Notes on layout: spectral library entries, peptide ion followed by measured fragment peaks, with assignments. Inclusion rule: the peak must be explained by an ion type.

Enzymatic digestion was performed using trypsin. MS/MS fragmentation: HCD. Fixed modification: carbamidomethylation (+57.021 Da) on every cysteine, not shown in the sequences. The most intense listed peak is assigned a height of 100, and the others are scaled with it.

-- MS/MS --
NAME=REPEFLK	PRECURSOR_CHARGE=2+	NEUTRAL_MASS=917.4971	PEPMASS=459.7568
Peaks
[70.066,35%] immonium P
[84.045,5%] immonium E-H2O
[84.082,18%] immonium K-NH3
[86.097,100%] immonium L/I
[102.056,5%] immonium E
[120.081,18%] immonium F
[129.103,23%] y1-H2O
[130.087,17%] y1-NH3
[147.113,27%] y1
[260.197,6%] y2
[286.150,2%] b2
[512.246,13%] b4
[631.321,5%] a5
[659.316,15%] b5
[744.406,6%] a6
[772.401,6%] b6
Reliability: 90%

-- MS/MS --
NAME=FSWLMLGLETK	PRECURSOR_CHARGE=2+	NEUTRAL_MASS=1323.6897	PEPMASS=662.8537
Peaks
[102.055,14%] immonium E
[104.054,10%] immonium M
[120.081,100%] immonium F
[129.103,19%] y1-H2O
[130.087,9%] y1-NH3
[143.118,6%] LG-CO internal
[147.113,17%] y1
[159.092,98%] immonium W
[171.112,8%] LG internal
[207.114,14%] a2
[215.139,6%] LE-CO internal
[217.137,7%] LM-CO internal
[235.108,9%] b2
[243.134,5%] LE internal
[245.131,6%] LM internal
[246.124,6%] SW-CO internal
[248.161,20%] y2
[272.176,10%] WL-CO internal
[274.119,8%] SW internal
[300.173,4%] WL internal
[359.194,5%] y3-H2O
[377.205,6%] y3
[403.178,13%] b3-H2O
[547.310,20%] y5
[660.390,17%] y6
[791.434,26%] y7
[904.515,15%] y8
[1090.600,5%] y9
Reliability: 99%

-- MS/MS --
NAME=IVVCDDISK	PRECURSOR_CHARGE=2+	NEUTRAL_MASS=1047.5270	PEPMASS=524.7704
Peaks
[84.081,7%] immonium K-NH3
[86.097,100%] immonium L/I
[129.102,8%] y1-H2O
[130.086,4%] y1-NH3
[133.043,2%] immonium C(cam)
[147.113,9%] y1
[185.165,45%] a2
[213.160,21%] b2
[234.145,5%] y2
[260.107,4%] VC internal
[347.230,3%] y3
[391.091,7%] CDD internal
[418.689,2%] y7^2+
[462.256,3%] y4
[490.161,7%] VCDD internal
[504.176,3%] CDDI internal
[577.281,5%] y5
[836.379,25%] y7
[935.450,6%] y8
Reliability: 99%